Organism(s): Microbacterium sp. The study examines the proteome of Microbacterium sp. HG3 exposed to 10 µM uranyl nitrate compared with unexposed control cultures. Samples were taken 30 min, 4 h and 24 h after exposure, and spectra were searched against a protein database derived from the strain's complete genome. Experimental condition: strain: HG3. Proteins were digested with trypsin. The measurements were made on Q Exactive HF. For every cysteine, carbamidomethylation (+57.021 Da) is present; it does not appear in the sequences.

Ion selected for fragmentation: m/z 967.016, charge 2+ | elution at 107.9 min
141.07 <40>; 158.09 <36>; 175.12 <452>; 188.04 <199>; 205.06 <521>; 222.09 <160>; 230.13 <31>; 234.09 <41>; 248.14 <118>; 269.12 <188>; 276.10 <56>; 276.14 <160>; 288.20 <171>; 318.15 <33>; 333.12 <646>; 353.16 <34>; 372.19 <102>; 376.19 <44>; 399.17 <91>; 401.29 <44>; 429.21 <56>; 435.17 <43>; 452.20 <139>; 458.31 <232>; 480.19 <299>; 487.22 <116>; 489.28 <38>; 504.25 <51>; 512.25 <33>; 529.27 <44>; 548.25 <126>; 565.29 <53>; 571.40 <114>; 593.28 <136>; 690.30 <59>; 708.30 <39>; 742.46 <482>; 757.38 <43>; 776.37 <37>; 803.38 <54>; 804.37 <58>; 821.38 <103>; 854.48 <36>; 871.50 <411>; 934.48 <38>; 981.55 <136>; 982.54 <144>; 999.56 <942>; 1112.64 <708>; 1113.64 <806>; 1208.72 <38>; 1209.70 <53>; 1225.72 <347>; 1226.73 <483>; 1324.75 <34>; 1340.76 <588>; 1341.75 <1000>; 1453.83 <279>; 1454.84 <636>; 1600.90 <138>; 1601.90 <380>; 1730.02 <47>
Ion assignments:
175.12  y(1) +R
288.20  y(2) +I
401.29  y(3) +L
458.31  y(4) +G
571.40  y(5) +L
742.46  y(7) +GN
871.50  y(8) +E
999.56  y(9) +Q
1112.64  y(10) +I
1225.72  y(11) +L
1340.76  y(12) +D
1453.83  y(13) +L
1600.90  y(14) +F
205.06  b(2) +GM(ox)
333.12  b(3) +Q
480.19  b(4) +F
593.28  b(5) +L
708.30  b(6) +D
821.38  b(7) +L
934.48  b(8) +I
158.09  y(1)-NH3
981.55  y(9)-H2O
982.54  y(9)-NH3
141.07  b(2)-CH4SO
269.12  b(3)-CH4SO
529.27  b(5)-CH4SO
690.30  b(6)-H2O
757.38  b(7)-CH4SO
803.38  b(7)-H2O
804.37  b(7)-NH3
452.20  a(4)
248.14  int QF-CO
276.10  int M(ox)Q
276.14  int QF
376.19  int FLD
504.25  int QFLD
1113.64  y(10) iso1
1226.73  y(11) iso1
Assignment: GM(ox)QFLDLIQEGNLGLIR [99%]
Modifications: oxidation on M2; Chemical formula: C85H141N23O26S; Precursor neutral mass: 1932.017 Da; Order taken from the database: G1-M2, G11-N12